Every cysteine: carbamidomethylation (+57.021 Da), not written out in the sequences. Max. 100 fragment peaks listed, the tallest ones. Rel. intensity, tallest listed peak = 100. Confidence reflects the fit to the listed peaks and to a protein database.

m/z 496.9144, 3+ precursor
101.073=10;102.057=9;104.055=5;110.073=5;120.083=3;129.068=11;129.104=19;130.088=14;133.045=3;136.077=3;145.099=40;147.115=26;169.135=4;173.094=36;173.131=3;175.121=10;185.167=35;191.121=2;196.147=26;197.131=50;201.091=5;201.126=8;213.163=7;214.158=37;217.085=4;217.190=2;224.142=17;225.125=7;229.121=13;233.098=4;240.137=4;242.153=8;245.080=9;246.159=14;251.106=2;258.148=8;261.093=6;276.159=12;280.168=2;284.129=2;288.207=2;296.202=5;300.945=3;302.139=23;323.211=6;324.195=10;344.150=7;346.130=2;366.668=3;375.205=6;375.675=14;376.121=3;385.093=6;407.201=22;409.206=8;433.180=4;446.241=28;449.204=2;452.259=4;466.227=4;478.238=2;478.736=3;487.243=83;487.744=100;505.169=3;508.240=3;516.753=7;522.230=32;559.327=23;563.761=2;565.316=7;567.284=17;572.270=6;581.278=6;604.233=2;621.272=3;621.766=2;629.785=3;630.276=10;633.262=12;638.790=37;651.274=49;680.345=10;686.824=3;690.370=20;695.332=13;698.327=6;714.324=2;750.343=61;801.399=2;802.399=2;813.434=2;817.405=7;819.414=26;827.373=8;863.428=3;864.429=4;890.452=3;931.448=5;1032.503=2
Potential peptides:
1. VIDETNHDYNLR 99%
Modified residues: none
Elemental formula: C63H97N19O23
Intensity explained: 16%
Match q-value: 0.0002
Precursor neutral mass: 1487.721 Da
Matched peaks:
imm(E)	102.06
imm(H)	110.07
imm(Y)	136.08
y1	175.12
a2	185.17
b2	213.16
y2	288.21
y6^2+	409.21
y7^2+	466.23
y8-NH3^2+	508.24
y8^2+	516.75
y4	565.32
y9-H2O^2+	572.27
y9^2+	581.28
y10-H2O^2+	629.79
y10-NH3^2+	630.28
y10^2+	638.79
y5	680.35
y11-NH3^2+	686.82
y11^2+	695.33
y6	817.41
y7	931.45
y8	1032.50
Likely co-fragmented peptide: TAEMIAEAR, 2+, precursor 496.25. Ions: b2 173.09, y2 246.16, b3 302.14, y3 375.21, b4 433.18, y4 446.24, y5 559.33, y6 690.37, y7 819.41, y8 890.45

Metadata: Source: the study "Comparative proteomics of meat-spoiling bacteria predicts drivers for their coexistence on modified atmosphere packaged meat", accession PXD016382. Proteolysis: trypsin. The measurements used Q Exactive HF-X as the mass spectrometer and HCD for fragmentation.